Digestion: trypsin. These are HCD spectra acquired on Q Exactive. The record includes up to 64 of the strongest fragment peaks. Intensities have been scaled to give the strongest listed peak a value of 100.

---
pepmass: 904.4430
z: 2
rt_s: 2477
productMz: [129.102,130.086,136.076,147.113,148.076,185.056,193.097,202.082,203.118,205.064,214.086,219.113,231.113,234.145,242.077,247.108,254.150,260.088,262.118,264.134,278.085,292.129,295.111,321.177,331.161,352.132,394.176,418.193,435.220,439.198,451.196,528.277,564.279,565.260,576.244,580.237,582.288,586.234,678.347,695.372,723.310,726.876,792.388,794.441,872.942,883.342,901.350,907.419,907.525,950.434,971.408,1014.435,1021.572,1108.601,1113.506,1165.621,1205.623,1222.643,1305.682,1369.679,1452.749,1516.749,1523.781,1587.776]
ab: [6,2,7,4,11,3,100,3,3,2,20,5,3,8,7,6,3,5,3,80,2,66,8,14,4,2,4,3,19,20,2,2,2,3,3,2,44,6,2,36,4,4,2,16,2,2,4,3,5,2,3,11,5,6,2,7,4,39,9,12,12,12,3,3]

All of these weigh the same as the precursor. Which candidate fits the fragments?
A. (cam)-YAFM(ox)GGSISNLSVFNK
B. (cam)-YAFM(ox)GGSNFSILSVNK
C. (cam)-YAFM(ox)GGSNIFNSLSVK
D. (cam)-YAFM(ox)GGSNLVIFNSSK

Answer: D ((cam)-YAFM(ox)GGSNLVIFNSSK). Matched b and y ions per candidate: 11 for A, 13 for B, 15 for C and 21 for D.

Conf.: very likely
Ion assignments: 193.097 [a1]; 264.134 [a2]; 292.129 [b2]; 582.288 [y5]; 1222.643 [y12]; 695.372 [y6]; 439.198 [b3]; 435.220 [y4]; 794.441 [y7]; 321.177 [y3]; 1369.679 [y13]; 1516.749 [y14]; 1452.749 [y14-CH4SO]; 1014.435 [b9]; 1305.682 [y13-CH4SO]; 295.111 [internal FM(ox)]; 234.145 [y2]; 1165.621 [y11]; 136.076 [imm. Y]; 1108.601 [y10]; 586.234 [b4]; 129.102 [y1-H2O]; 1021.572 [y9]; 907.525 [y8]; 219.113 [internal AF]; 1205.623 [y12-NH3]; 147.113 [y1]; 901.350 [b8]; 723.310 [b7-CH4SO]; 262.118 [internal FN]; 418.193 [y4-NH3]; 1523.781 [y15-CH4SO]; 1587.776 [y15]; 565.260 [y5-NH3]; 202.082 [internal SN]; 678.347 [y6-NH3]; 1113.506 [b10]; 883.342 [b8-H2O]; 130.086 [y1-NH3]; 352.132 [internal FM(ox)G]; 564.279 [y5-H2O]; 950.434 [b9-CH4SO]; 205.064 [internal M(ox)G]